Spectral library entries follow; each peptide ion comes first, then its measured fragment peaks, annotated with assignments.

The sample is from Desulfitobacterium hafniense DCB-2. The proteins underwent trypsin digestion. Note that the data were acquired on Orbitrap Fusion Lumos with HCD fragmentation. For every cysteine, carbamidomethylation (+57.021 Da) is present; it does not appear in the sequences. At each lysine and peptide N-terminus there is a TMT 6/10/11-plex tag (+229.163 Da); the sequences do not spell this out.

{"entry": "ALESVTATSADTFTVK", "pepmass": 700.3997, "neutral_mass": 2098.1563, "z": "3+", "x": [110.072, 120.082, 136.077, 171.078, 173.093, 178.249, 178.255, 187.073, 217.083, 221.130, 230.172, 242.115, 244.813, 256.132, 274.106, 301.210, 309.692, 314.844, 318.148, 345.201, 349.247, 376.280, 377.242, 406.743, 414.295, 415.747, 442.261, 448.280, 474.075, 475.348, 480.270, 509.544, 535.313, 543.339, 553.323, 576.397, 612.363, 630.372, 646.408, 646.912, 711.431, 723.466, 729.441, 785.561, 812.478, 824.519, 830.490, 883.521, 901.528, 906.250, 921.532, 939.539, 967.392, 1002.576, 1030.176, 1129.766, 1135.688, 1137.696, 1169.264, 1186.367, 1214.349, 1358.717, 1471.436, 1655.036], "abundance": [10, 28, 10, 13, 10, 45, 78, 7, 7, 8, 73, 10, 7, 9, 11, 13, 7, 7, 11, 23, 12, 100, 26, 32, 11, 8, 14, 16, 7, 29, 17, 8, 12, 37, 7, 56, 17, 73, 11, 58, 10, 24, 59, 15, 24, 11, 46, 12, 26, 7, 9, 15, 7, 11, 7, 7, 8, 11, 6, 7, 7, 7, 7, 7], "annotation": ["", "imm(F)", "", "", "int(TA)", "", "", "int(AD)", "int(ES)", "", "intact tag", "", "", "", "int(SAD)", "b1", "", "", "", "", "", "y1", "", "", "b2", "", "", "", "", "y2", "", "", "", "b3", "", "y3", "b4-H2O", "b4", "", "", "b5-H2O", "y4", "b5", "", "b6-H2O", "y5", "b6", "b7-H2O", "b7", "", "y6-H2O", "y6", "", "b8", "", "", "", "", "", "", "", "b12-H2O", "", ""]}
Estimated confidence: almost certain